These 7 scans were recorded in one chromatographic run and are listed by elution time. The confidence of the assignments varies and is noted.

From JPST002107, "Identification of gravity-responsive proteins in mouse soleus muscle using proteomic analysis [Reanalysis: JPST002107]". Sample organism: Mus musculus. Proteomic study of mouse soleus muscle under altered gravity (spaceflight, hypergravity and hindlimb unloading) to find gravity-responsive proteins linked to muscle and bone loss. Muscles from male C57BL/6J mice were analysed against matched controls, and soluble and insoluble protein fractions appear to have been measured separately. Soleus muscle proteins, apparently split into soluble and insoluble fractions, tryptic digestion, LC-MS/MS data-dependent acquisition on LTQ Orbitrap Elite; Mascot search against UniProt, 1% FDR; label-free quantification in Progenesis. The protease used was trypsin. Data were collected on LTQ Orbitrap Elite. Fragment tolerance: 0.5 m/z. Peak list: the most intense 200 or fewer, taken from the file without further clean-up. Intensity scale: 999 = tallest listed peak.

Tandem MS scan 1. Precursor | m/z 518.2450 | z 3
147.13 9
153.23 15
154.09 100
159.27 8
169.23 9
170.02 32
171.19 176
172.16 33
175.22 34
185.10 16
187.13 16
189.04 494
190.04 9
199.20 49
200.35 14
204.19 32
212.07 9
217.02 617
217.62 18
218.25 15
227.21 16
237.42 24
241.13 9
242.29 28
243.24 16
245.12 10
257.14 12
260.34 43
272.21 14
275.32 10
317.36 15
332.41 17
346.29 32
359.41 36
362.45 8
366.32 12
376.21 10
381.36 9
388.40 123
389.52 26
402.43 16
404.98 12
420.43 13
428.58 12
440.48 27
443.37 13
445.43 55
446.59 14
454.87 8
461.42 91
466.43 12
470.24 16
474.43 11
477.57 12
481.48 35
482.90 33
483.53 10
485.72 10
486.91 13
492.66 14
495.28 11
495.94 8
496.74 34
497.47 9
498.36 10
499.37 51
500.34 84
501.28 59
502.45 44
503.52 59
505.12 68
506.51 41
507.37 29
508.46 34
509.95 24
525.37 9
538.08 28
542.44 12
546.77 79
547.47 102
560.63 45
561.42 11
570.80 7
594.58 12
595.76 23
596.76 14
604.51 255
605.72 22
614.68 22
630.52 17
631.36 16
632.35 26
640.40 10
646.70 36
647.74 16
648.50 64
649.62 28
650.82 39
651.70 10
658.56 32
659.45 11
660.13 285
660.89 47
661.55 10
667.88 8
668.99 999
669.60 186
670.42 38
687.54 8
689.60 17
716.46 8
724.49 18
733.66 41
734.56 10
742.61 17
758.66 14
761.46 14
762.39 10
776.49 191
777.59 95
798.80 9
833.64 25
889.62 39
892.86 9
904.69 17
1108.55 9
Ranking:
1. SEEDM[Carbamidomethyl]KGSEDLKK, 0.40
2. SEEDMK[Carbamidomethyl]GSEDLKK, 0.20
Same sequence; the site is what is uncertain.
Fragment matches under the best match: 668.99 = y11^2+; 217.02 = b2; 189.04 = a2; 660.13 = y11-H2O^2+; 604.51 = y10^2+; 776.49 = y7; 388.40 = y3; 777.59 = y7 isotope; 461.42 = b8^2+ or b4; 503.52 = y4; 199.20 = b2-H2O; 733.66 = y12^2+; 346.29 = b3

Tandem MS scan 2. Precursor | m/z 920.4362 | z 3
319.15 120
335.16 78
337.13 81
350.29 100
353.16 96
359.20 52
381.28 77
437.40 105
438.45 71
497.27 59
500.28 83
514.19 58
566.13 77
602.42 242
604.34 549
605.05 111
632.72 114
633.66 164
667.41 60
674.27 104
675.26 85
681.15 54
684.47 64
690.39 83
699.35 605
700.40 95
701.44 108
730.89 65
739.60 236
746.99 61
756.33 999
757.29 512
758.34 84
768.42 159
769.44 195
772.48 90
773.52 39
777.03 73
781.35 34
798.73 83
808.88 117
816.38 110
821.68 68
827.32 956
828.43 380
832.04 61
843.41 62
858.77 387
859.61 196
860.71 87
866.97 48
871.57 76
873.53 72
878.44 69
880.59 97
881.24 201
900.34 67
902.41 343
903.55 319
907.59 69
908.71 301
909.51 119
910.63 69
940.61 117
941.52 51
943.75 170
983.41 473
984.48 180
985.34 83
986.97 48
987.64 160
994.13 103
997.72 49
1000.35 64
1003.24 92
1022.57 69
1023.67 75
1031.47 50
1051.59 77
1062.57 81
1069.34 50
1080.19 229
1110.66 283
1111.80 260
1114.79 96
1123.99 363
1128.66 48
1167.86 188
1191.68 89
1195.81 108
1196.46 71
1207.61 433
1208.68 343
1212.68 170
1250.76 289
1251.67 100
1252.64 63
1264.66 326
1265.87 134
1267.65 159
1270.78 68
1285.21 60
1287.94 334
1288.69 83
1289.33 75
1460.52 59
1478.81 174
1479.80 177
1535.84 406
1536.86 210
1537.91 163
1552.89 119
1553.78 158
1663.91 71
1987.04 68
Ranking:
1. QGPSGSSGERGPP[Oxidation]GPMGPP[Oxidation]GLAGPPGESGR, 0.70
Fragment matches: 756.33 = y8; 827.32 = y9; 699.35 = y7; 604.34 = y13^2+; 757.29 = y8 isotope; 983.41 = b11-NH3; 1207.61 = y13; 858.77 = y28^3+; 828.43 = y9 isotope; 1123.99 = y24^2+; 1208.68 = y13 isotope; 1287.94 = y28^2+; 1264.66 = y14; 908.71 = y20^2+; 1110.66 = y12; 602.42 = y6; 1080.19 = y23^2+; 984.48 = b11-NH3 isotope; 1267.65 = b14; 319.15 = y3; 940.61 = y10; 816.38 = b18-H2O^2+; 701.44 = y22^3+; 1195.81 = y26^2+; 674.27 = b15-NH3^2+ or b15-H2O^2+; 350.29 = y7^2+; 880.59 = y19^2+; 353.16 = b4-NH3; 700.40 = y7 isotope; 1051.59 = y22^2+; 777.03 = b17^2+; 1000.35 = b11; 832.04 = y18^2+; 746.99 = y16^2+; 497.27 = b6-NH3; 514.19 = b6; 941.52 = y10 isotope; 1031.47 = b23^2+; 986.97 = y21^2+

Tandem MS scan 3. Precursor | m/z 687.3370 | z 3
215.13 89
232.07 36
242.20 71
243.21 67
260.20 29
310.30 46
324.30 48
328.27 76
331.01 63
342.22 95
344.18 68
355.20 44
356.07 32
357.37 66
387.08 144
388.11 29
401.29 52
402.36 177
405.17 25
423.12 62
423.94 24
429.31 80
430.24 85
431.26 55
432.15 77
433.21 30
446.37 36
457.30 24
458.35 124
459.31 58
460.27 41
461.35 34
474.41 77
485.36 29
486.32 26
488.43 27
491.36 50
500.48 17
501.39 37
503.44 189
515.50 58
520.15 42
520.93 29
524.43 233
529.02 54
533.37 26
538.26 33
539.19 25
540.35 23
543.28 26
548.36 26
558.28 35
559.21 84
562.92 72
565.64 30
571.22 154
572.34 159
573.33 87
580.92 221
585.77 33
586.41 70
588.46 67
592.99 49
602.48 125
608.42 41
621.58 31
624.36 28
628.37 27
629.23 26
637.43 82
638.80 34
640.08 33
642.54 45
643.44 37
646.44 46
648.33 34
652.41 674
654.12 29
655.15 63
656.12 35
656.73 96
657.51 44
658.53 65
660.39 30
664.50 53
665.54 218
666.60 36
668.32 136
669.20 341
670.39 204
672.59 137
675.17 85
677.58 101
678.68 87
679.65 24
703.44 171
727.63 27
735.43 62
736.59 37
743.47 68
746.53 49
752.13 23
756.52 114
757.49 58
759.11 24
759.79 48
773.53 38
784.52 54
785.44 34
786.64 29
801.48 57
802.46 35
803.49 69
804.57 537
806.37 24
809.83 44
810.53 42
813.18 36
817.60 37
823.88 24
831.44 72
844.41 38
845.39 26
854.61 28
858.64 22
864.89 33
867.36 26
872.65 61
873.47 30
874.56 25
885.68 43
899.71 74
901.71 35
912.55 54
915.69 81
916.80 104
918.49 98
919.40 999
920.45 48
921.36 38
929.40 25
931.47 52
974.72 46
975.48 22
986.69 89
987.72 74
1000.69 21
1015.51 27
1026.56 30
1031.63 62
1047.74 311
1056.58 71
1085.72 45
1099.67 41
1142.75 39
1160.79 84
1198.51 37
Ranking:
1. LTEGEGSEIHSGDFDPVLR selected as M+2, 0.45
Fragment matches: 503.44 = y9^2+; 402.36 = b8^2+; 571.22 = b11^2+; 387.08 = y3; 918.49 = y8; 656.73 = b13^2+; 215.13 = b2; 559.21 = a6; 344.18 = b3; 401.29 = b4; 746.53 = y6; 388.11 = y3 isotope

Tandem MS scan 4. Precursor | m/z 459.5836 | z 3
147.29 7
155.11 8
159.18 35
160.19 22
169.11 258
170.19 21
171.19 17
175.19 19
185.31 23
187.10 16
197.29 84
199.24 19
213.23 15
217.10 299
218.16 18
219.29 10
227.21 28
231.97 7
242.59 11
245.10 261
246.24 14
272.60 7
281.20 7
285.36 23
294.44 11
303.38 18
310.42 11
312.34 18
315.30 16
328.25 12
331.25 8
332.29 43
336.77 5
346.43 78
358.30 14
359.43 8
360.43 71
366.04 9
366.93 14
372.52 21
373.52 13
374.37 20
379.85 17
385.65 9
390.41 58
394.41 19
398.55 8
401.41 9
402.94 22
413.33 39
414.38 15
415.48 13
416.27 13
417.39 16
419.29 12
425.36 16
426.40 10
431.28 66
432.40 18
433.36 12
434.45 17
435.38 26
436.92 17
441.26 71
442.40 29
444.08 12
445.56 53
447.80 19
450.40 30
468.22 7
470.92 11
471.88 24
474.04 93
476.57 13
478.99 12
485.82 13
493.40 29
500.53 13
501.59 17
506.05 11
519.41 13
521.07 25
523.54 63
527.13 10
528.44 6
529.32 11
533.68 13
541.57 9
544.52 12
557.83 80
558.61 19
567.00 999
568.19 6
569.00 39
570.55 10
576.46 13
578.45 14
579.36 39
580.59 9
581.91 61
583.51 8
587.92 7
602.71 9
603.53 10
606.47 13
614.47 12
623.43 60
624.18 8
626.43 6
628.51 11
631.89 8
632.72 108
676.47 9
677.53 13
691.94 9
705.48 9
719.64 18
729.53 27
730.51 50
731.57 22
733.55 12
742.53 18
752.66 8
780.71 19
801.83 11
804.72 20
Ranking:
1. IMSVIKEWGTGR, 0.85
Formula: C61H101N17O17S
Fragment matches: 567.00 = y10^2+; 217.10 = a2; 245.10 = b2; 632.72 = y11^2+; 474.04 = y8^2+; 557.83 = y10-H2O^2+; 431.28 = b4; 390.41 = y4; 332.29 = b3; 413.33 = b4-H2O; 159.18 = Imm-W; 227.21 = b2-H2O; 432.40 = b4 isotope; 414.38 = b4-H2O isotope

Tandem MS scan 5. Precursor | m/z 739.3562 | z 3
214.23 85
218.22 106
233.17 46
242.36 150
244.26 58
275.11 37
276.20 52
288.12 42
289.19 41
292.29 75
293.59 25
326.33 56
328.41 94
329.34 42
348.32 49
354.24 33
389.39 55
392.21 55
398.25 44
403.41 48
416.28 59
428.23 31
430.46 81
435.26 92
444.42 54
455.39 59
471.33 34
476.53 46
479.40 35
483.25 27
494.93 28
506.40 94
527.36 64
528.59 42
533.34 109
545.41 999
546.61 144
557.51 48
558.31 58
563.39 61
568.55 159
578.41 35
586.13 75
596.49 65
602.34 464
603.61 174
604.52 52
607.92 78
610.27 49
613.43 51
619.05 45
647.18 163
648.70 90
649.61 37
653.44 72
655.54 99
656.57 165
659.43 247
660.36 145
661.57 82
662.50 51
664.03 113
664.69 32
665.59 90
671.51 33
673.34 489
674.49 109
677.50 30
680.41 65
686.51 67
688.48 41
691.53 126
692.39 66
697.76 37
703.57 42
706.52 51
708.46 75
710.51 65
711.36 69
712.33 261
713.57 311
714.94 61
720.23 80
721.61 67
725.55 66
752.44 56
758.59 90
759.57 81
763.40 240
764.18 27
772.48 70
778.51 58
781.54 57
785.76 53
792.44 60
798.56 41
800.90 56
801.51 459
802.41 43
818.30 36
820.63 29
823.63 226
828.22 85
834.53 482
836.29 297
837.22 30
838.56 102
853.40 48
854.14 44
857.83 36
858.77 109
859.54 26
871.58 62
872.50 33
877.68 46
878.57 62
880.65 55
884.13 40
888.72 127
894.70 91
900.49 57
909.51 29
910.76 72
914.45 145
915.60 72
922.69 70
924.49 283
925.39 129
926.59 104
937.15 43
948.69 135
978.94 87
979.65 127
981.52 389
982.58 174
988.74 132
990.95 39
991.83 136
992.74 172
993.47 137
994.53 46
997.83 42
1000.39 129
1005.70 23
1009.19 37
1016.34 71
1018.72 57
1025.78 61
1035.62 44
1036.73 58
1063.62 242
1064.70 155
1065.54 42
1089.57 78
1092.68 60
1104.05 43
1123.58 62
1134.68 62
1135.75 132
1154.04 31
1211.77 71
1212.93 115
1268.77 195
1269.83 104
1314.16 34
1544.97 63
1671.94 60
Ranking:
1. [Carbamidomethyl]-ALYQTEAFTADFQQPTEAK, 0.70
Fragment matches: 545.41 = y5; 673.34 = y6; 834.53 = b7; 801.51 = y7; 981.52 = b8; 1063.62 = y9; 763.40 = b6 or b13-H2O^2+; 1268.77 = b11; 982.58 = b8 isotope; 1064.70 = y9 isotope; 242.36 = b2; 948.69 = y8; 1000.39 = b17^2+; 674.49 = y6 isotope; 533.34 = b4; 218.22 = y2; 1269.83 = b11 isotope; 655.54 = y6-H2O; 214.23 = a2; 527.36 = y5-H2O; 1134.68 = y10; 1671.94 = b14; 802.41 = y7 isotope

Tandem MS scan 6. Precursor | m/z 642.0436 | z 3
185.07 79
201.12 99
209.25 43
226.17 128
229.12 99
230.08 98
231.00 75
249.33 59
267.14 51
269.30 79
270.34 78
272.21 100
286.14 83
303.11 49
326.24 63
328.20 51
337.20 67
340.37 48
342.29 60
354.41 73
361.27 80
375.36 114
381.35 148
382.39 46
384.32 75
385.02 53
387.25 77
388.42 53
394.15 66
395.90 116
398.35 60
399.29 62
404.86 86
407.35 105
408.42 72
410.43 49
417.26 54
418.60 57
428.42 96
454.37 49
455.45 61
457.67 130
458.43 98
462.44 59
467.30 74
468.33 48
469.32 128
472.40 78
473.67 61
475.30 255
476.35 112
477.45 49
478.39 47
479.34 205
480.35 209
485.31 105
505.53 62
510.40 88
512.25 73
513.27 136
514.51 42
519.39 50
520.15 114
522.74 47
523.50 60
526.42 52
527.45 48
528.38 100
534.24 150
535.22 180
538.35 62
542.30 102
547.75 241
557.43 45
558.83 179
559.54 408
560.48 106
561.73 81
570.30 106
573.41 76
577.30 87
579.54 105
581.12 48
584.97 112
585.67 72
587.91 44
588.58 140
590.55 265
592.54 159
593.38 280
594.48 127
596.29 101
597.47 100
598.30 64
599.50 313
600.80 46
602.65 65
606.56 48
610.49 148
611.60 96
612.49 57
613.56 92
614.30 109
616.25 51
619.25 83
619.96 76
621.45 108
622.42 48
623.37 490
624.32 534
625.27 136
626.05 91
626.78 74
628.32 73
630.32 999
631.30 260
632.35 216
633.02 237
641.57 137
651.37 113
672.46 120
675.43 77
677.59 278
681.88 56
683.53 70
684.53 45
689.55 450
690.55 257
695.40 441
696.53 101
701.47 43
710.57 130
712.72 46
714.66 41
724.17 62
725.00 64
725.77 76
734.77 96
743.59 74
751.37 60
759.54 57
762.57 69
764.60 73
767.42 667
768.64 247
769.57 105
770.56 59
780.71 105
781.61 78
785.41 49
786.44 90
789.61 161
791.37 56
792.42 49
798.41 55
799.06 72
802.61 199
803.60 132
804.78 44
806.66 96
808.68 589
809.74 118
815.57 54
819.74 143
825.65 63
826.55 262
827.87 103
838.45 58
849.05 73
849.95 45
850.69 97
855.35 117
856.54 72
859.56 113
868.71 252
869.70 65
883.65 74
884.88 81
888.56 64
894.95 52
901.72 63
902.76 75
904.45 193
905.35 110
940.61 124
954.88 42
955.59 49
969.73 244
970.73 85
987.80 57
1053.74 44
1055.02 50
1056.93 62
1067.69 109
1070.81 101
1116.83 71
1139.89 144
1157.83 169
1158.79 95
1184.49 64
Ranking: no peptide assigned

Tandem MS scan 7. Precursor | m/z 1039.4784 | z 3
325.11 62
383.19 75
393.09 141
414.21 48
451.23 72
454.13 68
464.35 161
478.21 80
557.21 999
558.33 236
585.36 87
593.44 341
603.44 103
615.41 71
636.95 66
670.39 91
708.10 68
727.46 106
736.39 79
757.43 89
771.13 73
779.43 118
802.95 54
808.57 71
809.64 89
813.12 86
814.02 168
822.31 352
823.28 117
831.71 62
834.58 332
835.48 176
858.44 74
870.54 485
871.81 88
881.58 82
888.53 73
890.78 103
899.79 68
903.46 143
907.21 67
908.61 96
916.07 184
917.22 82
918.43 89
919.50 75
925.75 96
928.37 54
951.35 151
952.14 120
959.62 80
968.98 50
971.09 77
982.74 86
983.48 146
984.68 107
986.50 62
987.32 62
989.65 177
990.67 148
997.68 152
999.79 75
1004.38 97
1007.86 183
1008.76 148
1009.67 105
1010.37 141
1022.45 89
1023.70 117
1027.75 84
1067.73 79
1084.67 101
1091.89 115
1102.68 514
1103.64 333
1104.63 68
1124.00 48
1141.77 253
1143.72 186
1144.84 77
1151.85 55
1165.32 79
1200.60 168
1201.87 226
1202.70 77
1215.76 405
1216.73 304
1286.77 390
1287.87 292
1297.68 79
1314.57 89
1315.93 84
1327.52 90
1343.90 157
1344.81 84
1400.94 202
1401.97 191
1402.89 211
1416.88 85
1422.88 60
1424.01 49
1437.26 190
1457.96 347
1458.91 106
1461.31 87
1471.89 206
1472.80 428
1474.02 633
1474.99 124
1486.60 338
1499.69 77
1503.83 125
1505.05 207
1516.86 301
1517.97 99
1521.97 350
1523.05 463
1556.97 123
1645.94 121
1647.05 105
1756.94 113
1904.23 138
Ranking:
1. MK[Carbamyl]EEEVEALLAGQEDSNGC[Carbamidomethyl]INYEAFVK, 0.60
2. [Carbamyl]-MKEEEVEALLAGQEDSNGC[Carbamidomethyl]INYEAFVK, 0.20
Same sequence; the site is what is uncertain.
Fragment matches under the best match: 1102.68 = b9; 870.54 = y7; 1215.76 = b10; 1286.77 = b11; 593.44 = y5; 1103.64 = b9 isotope; 1216.73 = b10 isotope; 1516.86 = y13; 1287.87 = b11 isotope; 1471.89 = b13; 1143.72 = y9; 916.07 = y16^2+; 989.65 = b8; 1200.60 = y10; 464.35 = y4; 1645.94 = y14; 727.46 = b13-H2O^2+; 1647.05 = y14 isotope; 1084.67 = b9-H2O; 1517.97 = y13 isotope; 1327.52 = b23^2+; 918.43 = b7; 736.39 = b13^2+; 1297.68 = y11-NH3; 1067.73 = b19^2+; 1144.84 = y9 isotope; 858.44 = b15^2+; 907.21 = y16-H2O^2+; 1124.00 = b20^2+